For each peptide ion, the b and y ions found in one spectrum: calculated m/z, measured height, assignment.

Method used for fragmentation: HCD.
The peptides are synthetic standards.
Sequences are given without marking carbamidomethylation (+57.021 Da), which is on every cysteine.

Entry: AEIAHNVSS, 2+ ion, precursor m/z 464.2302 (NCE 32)
106.05	509	y1
193.08	589	y2
201.09	999	b2
314.17	110	b3
318.66	100	b6++
368.19	30	b7++
385.21	40	b4
406.19	40	y4
411.71	20	b8++
522.27	250	b5
543.25	190	y5
614.29	150	y6
636.31	769	b6
727.37	200	y7
735.38	340	b7
822.41	60	b8
856.42	30	y8

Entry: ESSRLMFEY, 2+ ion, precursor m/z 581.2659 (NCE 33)
182.08	999	y1
217.08	20	b2
311.12	50	y2
352.67	20	b6++
458.19	20	y3
460.22	120	b4
573.30	120	b5
704.34	549	b6
851.41	639	b7
858.42	20	y6
945.45	110	y7
980.45	759	b8
1032.48	60	y8

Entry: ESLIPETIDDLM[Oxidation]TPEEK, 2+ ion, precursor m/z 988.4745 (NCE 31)
147.11	56	y1
217.08	180	b2
276.16	56	y2
330.17	876	b3
443.25	101	b4
502.25	314	y4
603.30	135	y5
750.33	101	y6
767.35	595	y13++
823.90	90	y14++
863.42	123	y7
978.44	146	y8
1093.47	225	y9
1206.56	112	y10
1307.60	236	y11
1436.65	67	y12
1533.70	999	y13

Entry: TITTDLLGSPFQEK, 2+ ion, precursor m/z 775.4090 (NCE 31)
147.11	40	y1
215.14	380	b2
276.16	50	y2
316.19	120	b3
404.21	80	y3
532.26	110	b5
551.28	30	y4
645.35	80	b6
648.34	500	y5
735.37	220	y6
758.43	20	b7
792.39	999	y7
905.47	480	y8
1018.56	180	y9
1133.58	150	y10
1234.63	150	y11
1335.68	270	y12

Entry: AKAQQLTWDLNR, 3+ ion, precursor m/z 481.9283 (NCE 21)
200.14	80	b2
259.14	30	y4++
264.15	70	b5++
289.16	90	y2
320.69	100	b6++
352.18	260	y5++
371.22	360	b7++
399.24	50	b4
402.25	290	y3
402.70	150	y6++
464.26	40	b8++
517.27	739	y4
521.77	30	b9++
527.29	260	b5
640.38	260	b6
703.35	999	y5
741.43	310	b7
804.40	410	y6
917.48	30	y7
927.50	20	b8
1042.53	30	b9

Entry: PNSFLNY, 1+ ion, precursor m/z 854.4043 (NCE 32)
182.08	50	y1
212.10	699	b2
296.12	160	y2
299.14	999	b3
409.21	40	y3
446.20	579	b4
559.29	250	b5
673.33	110	b6

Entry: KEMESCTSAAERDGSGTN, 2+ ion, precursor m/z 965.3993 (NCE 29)
258.14	160	b2
389.19	310	b3
518.23	370	b4
605.26	200	b5
706.31	210	y7
748.31	370	b13++
765.29	180	b6
820.34	230	b15++
835.35	310	y8
848.85	300	b16++
899.37	999	b17++
906.39	400	y9
953.37	190	b8
977.43	350	y10
1024.41	180	b9
1064.46	440	y11
1095.44	210	b10
1165.51	360	y12
1224.49	150	b11
1325.54	310	y13
1412.57	300	y14

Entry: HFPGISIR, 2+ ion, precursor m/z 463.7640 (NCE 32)
175.12	50	y1
285.13	420	b2
321.70	50	y6++
395.23	10	y7++
545.34	40	y5
642.39	999	y6
789.46	140	y7